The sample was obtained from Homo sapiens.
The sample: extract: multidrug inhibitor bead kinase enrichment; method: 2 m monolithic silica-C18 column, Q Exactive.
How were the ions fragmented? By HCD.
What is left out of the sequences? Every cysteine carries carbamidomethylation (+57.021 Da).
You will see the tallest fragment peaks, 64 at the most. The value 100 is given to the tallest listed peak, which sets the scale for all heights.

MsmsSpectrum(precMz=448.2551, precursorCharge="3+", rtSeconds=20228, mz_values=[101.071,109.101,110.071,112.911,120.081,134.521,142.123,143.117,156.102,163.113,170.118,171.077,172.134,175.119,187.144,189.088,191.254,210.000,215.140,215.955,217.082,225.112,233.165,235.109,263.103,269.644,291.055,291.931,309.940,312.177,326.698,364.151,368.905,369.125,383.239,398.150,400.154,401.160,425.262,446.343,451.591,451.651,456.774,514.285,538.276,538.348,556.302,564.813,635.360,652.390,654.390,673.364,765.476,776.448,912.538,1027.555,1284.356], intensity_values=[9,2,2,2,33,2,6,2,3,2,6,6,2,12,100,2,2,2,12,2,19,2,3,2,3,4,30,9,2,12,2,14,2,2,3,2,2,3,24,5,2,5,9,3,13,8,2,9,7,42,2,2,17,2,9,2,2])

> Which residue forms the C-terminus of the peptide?
Arginine, i.e. R.

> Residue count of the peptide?
11 residues long.

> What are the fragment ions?
175.119 y1 | 312.177 y2 | 425.262 y3 | 538.348 y4 | 652.390 y5 | 326.698 y5 2+ | 765.476 y6 | 383.239 y6 2+ | 912.538 y7 | 456.774 y7 2+ | 1027.555 y8 | 514.285 y8 2+ | 564.813 y9 2+ | 215.140 b2 | 635.360 y5-NH3 | 556.302 y9-NH3 2+ | 673.364 b6-H2O | 187.144 a2 | 189.088 int TD-CO | 217.082 int TD | 235.109 int DF-CO | 263.103 int DF | 364.151 int TDF | 110.071 imm. H | 120.081 imm. F

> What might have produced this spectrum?
1) TITDFINILHR - 99%

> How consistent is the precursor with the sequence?
Against the calculated m/z of 448.2541, the error is +2.2 ppm.